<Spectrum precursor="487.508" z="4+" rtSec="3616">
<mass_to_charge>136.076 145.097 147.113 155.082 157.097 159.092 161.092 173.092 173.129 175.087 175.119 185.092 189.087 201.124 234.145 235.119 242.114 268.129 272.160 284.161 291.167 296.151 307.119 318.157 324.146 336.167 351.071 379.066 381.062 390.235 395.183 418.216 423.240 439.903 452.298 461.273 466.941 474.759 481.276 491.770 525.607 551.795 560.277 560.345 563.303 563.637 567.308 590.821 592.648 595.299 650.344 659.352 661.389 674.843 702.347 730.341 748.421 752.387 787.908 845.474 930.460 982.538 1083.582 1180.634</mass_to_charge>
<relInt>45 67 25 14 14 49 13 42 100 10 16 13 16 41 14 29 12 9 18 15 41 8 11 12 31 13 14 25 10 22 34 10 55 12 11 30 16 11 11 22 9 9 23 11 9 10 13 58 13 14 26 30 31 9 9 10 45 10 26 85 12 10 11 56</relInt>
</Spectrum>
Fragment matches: 145.097 [a2]; 147.113 [y1]; 155.082 [b2-H2O]; 157.097 [internal VG]; 159.092 [immonium W]; 161.092 [internal TS-CO]; 173.092 [b2]; 173.129 [internal SL-CO]; 185.092 [internal PS]; 189.087 [internal TS]; 201.124 [internal SL]; 234.145 [y2]; 235.119 [internal HP]; 242.114 [b3-H2O]; 272.160 [y6-NH3++]; 291.167 [y3]; 296.151 [internal WH-CO]; 318.157 [internal HPT-H2O]; 324.146 [internal WH]; 336.167 [internal HPT]; 390.235 [y4]; 395.183 [internal AWH]; 423.240 [y9++]; 439.903 [y13+++]; 461.273 [y5]; 491.770 [y10++]; 525.607 [y15+++]; 560.345 [y6]; 563.303 [y16+++]; 563.637 [y16+++ iso1]; 590.821 [y12++]; 650.344 [y13-H2O++]; 659.352 [y13++]; 661.389 [y7]; 748.421 [y8]; 752.387 [y14++]; 787.908 [y15++]; 845.474 [y9]; 982.538 [y10]; 1083.582 [y11]; 1180.634 [y12]
Assignment: ATSLAWHPTHPSTVAVGSK [99%]
Modifications: none; Calculated monoisotopic mass: 1946.0010 Da; Intensity explained: 78%; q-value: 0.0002; Precursor neutral mass: 1946.003 Da; Order taken from the database: A1-T2

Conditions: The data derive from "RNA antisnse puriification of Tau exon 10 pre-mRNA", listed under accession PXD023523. The sample material stems from Homo sapiens. The sample: strain: SH-SY5Y; material: cells; genotype: stably expressing Tau minigene; treatment: Tau minigene pre-mRNA probe pull-down; extract: RNA antisense purification after UV crosslinking. Proteolytic enzyme: trypsin. Note that the data were acquired on Q Exactive HF with HCD fragmentation.